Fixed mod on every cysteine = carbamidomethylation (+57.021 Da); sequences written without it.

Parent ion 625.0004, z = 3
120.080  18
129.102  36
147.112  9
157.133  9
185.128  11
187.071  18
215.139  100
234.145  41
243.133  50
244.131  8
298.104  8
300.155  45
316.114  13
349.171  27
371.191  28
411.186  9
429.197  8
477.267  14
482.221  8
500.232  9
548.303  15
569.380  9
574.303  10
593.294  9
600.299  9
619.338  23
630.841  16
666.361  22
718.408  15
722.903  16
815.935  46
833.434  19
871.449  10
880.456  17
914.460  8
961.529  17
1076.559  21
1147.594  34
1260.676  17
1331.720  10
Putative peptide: LEGELALADKDVAAKDSK
Probability: 0.99
Alternative assignments: -
Elemental formula: C80H137N21O30
Monoisotopic mass: 1871.9840 Da
Matched intensity: 91%
Bonds covered: 17 of 17
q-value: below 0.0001
From protein: AHNAK nucleoprotein 2 (Ahnak2, A0A7N9VR94)
Observed mass: 1871.979 Da
Explained peaks:
| m/z | ion |
|---|---|
| 129.102 | y1-H2O |
| 147.112 | y1 |
| 157.133 | int(LA-CO) |
| 185.128 | int(LA) |
| 187.071 | int(EG) |
| 215.139 | a2 |
| 234.145 | y2 |
| 243.133 | b2 |
| 244.131 | int(DK) |
| 298.104 | int(EGE-H2O) |
| 300.155 | b3 |
| 316.114 | int(EGE) |
| 349.171 | y3 |
| 371.191 | int(GELA) |
| 411.186 | b4-H2O |
| 429.197 | b4 |
| 477.267 | y4 |
| 548.303 | y5 |
| 574.303 | y11^2 |
| 619.338 | y6 |
| 630.841 | y12^2 |
| 666.361 | y13^2 |
| 718.408 | y7 |
| 722.903 | y14^2 |
| 815.935 | y16^2 |
| 833.434 | y8 |
| 871.449 | y17-H2O^2 |
| 880.456 | y17^2 |
| 961.529 | y9 |
| 1076.559 | y10 |
| 1147.594 | y11 |
| 1260.676 | y12 |
| 1331.720 | y13 |

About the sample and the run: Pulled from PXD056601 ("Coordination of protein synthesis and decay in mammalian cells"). The sample originates from Mus musculus. Enzyme used for proteolysis: trypsin. The spectra come from Orbitrap Exploris 480, and fragmentation was by HCD.